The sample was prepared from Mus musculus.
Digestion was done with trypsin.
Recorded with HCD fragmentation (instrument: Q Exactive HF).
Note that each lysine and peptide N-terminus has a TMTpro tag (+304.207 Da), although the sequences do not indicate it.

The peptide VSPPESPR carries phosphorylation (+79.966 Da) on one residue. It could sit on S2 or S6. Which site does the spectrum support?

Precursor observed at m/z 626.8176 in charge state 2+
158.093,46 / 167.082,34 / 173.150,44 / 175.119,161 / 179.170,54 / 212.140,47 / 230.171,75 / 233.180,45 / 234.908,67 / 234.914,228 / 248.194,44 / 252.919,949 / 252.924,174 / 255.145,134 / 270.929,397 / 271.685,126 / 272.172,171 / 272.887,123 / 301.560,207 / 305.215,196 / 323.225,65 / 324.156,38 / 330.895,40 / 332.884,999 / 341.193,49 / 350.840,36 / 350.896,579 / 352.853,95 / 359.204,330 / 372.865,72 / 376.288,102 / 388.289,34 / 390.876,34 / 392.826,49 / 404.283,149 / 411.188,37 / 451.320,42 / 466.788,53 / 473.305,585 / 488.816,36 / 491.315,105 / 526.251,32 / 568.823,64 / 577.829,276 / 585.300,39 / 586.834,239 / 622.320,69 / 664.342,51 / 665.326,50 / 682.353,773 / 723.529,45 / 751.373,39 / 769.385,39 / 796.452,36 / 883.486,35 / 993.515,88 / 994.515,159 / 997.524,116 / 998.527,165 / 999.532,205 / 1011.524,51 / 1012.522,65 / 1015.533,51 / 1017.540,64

The modification is placed on S2, which gives VS[Phospho]PPESPR. Modification at S2 explains y3 at 359.204, y5 at 585.300 and y6 at 682.353; modification at S6 does not.

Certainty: confident, 99%
Matched peaks: 682.353: y6, 473.305: b2-H3PO4, 359.204: y3, 577.829: p-H3PO4 2+, 305.215: tag ion, 272.172: y2, 175.119: y1, 404.283: b1, 255.145: y2-NH3, 376.288: a1, 664.342: y6-H2O, 665.326: y6-NH3, 341.193: y3-H2O, 158.093: y1-NH3, 585.300: y5, 751.373: y7-H3PO4, 324.156: internal PPE, 411.188: internal PPES, 796.452: b5-H3PO4, 883.486: b6-H3PO4